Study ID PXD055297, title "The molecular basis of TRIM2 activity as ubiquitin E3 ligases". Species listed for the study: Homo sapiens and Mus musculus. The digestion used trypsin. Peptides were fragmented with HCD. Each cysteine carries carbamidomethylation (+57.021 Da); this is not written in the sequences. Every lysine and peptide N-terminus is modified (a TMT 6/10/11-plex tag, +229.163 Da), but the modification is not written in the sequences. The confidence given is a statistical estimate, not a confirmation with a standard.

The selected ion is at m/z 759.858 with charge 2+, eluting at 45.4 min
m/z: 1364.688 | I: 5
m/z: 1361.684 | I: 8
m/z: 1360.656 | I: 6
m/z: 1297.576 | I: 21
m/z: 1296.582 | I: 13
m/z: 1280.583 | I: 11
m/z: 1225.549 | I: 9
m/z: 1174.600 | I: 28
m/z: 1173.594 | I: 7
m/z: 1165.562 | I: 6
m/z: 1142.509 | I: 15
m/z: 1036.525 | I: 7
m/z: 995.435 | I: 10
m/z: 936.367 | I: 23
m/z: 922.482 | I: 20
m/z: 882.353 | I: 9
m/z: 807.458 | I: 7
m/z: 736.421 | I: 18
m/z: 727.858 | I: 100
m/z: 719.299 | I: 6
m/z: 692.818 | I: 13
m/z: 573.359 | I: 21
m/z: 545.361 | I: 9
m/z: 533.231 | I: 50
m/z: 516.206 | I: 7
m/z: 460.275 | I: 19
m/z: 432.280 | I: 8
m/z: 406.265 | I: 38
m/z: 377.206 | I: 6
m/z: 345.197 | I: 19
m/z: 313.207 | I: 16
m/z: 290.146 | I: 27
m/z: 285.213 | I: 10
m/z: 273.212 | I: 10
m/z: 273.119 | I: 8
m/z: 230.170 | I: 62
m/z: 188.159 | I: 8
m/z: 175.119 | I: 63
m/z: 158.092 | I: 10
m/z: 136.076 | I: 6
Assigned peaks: 727.858 is precursor-64^2, 175.119 is y1, 230.170 is intact tag, 533.231 is y4, 290.146 is y2, 573.359 is b3-64, 922.482 is b6-64, 460.275 is b2-64, 736.421 is b4-64, 1142.509 is y9, 158.092 is y1-17, 995.435 is y8, 882.353 is y7, 273.119 is y2-17, 516.206 is y4-17, 807.458 is b5-64, 1036.525 is b7-64, 136.076 is imm. Y, 377.206 is b1, 719.299 is y6
First choice: M(ox)FLYADNEDR
Match probability: 0.99
Modified residues: oxidation on M1
Monoisotopic mass: 1517.7023 Da
Intensity explained: 64%